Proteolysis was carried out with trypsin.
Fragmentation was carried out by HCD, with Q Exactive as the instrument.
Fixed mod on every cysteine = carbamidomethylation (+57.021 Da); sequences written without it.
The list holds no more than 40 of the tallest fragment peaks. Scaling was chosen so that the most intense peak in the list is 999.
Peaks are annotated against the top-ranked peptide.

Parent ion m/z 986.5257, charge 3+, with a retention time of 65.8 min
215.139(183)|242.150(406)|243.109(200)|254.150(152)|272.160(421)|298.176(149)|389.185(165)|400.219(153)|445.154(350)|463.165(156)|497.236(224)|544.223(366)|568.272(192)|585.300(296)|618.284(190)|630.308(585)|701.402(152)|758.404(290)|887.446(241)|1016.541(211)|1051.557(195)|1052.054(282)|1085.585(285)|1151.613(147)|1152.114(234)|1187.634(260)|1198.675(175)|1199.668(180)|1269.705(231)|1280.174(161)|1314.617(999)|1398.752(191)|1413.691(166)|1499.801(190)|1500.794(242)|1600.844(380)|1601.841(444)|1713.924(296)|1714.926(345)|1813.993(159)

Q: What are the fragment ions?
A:
630.308: y5
1601.841: y14 13C
272.160: b3
242.150: LQ internal
1600.844: y14
1714.926: y15 13C
585.300: b6
1713.924: y15
758.404: y6
1085.585: y9
1052.054: y19(2+) 13C
1500.794: y13 13C
887.446: y7
1152.114: y21(2+) 13C
1269.705: y11
497.236: b5-NH3
243.109: QN internal
1051.557: y19(2+)
568.272: b6-NH3
1398.752: y12
1499.801: y13
215.139: LT internal
1199.668: y10 13C
1198.675: y10
389.185: AAM(ox)V internal
400.219: b4
254.150: b3-H2O
1151.613: y21(2+)

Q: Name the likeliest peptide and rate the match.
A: SALQNAASIAAM(ox)VLTTEALVVEKPEQEK
Confidence: confident
Other contenders: none found

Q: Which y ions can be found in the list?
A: y5, y6, y7, y9, y10, y11, y12, y13, y14, y15, y19 and y21.

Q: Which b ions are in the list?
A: b3, b4 and b6.

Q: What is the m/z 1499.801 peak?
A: m/z 1499.801 is assigned as y13, that is, the last 13 residues (TEALVVEKPEQEK), charge 1+.

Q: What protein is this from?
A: Chaperonin GroEL (groEL, B5Y894, Coprothermobacter proteolyticus), residues 500 to 527.